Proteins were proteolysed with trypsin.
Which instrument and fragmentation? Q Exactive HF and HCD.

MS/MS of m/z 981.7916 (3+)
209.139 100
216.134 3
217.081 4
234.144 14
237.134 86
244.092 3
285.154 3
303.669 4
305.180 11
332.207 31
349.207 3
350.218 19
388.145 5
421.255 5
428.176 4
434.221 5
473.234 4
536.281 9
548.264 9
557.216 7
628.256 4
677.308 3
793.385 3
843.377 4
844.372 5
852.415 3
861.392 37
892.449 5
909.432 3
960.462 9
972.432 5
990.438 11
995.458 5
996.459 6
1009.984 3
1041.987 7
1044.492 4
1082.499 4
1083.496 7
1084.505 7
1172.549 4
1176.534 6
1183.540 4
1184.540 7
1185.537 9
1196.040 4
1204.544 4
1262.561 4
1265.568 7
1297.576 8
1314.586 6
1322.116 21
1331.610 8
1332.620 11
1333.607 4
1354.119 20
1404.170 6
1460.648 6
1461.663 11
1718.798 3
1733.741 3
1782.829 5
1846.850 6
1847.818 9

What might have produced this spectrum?
HVIADQEVM(ox)ETNRVESVEPSENEASK (confidence 99%)

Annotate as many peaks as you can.
209.139 [a2], 237.134 [b2], 861.392 [y8], 332.207 [b3-H2O], 1322.116 [y24-CH4SO++], 1354.119 [y24++], 350.218 [b3], 234.144 [y2], 305.180 [y3], 990.438 [y9], 536.281 [b5], 960.462 [precursor-CH4SO+++], 548.264 [y5], 1297.576 [y23++], 557.216 [internal-PSENE], 1041.987 [b18++], 1176.534 [y11], 421.255 [b4], 434.221 [y4], 972.432 [y9-H2O], 892.449 [b8], 844.372 [y8-NH3], 1172.549 [y21-CH4SO++], 1204.544 [y21++], 843.377 [y8-H2O], 428.176 [internal-PSEN], 628.256 [internal-PSENEA], 1196.040 [y21-NH3++], 244.092 [internal-DQ], 793.385 [b7], 216.134 [y2-H2O], 677.308 [y6]
Another precursor seems to contribute: SENGLEFTSSGSANTETTK/2 at m/z 980.44, with 217.081 [b2], 349.207 [y3], 388.145 [b4], 995.458 [y10], 1082.499 [y11], 1183.540 [y12]